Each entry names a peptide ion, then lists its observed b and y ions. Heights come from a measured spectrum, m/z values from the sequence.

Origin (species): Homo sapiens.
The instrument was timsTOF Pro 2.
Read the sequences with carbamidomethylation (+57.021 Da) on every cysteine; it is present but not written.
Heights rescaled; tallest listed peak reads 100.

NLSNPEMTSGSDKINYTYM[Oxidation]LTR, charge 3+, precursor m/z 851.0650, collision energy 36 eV
315.166 61 b3+
429.209 71 b4+
539.255 70 y8++
737.846 100 b14++
883.425 98 y15++
1061.993 51 y18++
1162.530 64 y20++

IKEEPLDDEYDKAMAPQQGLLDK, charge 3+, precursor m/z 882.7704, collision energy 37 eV
773.867 86 b13++
839.387 65 b14++
874.906 95 b15++
898.499 63 y8+
969.536 100 y9+
1074.020 86 y19++
1100.577 30 y10+
1203.062 70 y21++
1232.568 50 b10+
1347.595 45 b11+

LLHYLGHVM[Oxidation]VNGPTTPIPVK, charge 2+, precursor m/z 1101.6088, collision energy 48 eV
343.234 32 y3+
527.298 46 b4+
553.371 58 y5+
640.382 100 b5+
834.462 40 b7+
852.519 25 y8+
909.540 36 y9+
933.531 7 b8+
1023.583 24 y10+